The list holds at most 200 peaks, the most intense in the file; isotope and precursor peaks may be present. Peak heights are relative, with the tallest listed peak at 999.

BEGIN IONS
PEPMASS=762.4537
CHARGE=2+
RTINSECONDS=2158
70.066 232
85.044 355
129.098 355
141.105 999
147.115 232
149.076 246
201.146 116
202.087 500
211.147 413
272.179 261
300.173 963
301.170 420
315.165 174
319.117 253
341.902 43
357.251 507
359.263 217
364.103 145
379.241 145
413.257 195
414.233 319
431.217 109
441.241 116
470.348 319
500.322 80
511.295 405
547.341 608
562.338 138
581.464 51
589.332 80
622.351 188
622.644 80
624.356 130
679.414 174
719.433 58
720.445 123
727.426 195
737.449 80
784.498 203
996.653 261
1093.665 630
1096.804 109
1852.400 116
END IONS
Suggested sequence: IWMPIVSNLIPLK
Assignment confidence: confident, 99%
PTMs: none
Elemental formula: C74H122N16O16S
Calculated monoisotopic mass: 1522.8945 Da
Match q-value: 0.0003
Protein: Uncharacterized protein LOC102655461 (102655461, A0A7M7LN51)
Location: 89-101
Organism: Apis mellifera
Assignments: 70.066 is imm. P | 147.115 is y1 | 272.179 is a2 | 300.173 is b2 | 315.165 is int SNL | 357.251 is y3 | 414.233 is int IVSN | 431.217 is b3 | 470.348 is y4 | 511.295 is int PIVSN | 547.341 is y10^2 | 784.498 is y7 | 996.653 is y9 | 1093.665 is y10

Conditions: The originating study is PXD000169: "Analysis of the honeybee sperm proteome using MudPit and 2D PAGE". Material from Apis mellifera was analysed. The study catalogues the proteins of honeybee sperm. Sperm was separated from seminal fluid of pooled ejaculates from sexually mature males and analysed by 2D PAGE with LC-MS of spots and by gel-free MudPIT. The sample: material: sperm; time: adult male, 2-3 weeks after emergence; method: MudPIT, strong cation exchange then C18, Agilent QTOF. Cleavage enzyme: trypsin.